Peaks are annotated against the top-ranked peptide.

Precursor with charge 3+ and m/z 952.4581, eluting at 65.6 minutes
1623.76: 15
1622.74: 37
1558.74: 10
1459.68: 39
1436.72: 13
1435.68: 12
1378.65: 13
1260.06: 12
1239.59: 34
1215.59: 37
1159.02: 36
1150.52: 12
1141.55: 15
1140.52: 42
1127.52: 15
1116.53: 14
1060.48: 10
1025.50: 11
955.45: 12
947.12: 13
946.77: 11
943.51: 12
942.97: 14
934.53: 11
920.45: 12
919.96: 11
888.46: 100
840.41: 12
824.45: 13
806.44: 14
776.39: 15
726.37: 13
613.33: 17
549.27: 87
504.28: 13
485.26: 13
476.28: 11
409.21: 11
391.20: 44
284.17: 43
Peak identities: 409.21 (b4-NH3); 485.26 (y5-CH4SO); 549.27 (y5); 946.77 (parent-NH3^3); 1025.50 (y9); 1116.53 (b12-H2O); 1140.52 (y10); 1159.02 (y22^2); 1215.59 (b13-H2O); 1239.59 (y11); 1378.65 (b14-H2O); 1435.68 (b15-H2O); 1459.68 (y13); 1558.74 (y14-CH4SO); 1622.74 (y14)
Leading candidate: QPISIGGSGSSYVYGYVDANYKPGM[+15.9949]TK (good)
Mods: oxidation on M25
Elemental formula: C127H191N31O42S
Calculated monoisotopic mass: 2854.3484 Da
Precursor mass error: +1.4 ppm
From protein: proteasome endopeptidase complex (100120560, A0A7M7LLJ9)
Species: Nasonia vitripennis

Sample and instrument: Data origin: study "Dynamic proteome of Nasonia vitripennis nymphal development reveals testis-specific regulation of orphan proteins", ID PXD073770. Source organism: Nasonia vitripennis. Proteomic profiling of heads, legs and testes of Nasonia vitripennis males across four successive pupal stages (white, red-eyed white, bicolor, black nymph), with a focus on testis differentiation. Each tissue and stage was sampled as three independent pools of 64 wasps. Cleavage enzyme: trypsin. The peptides were measured on Q Exactive HF.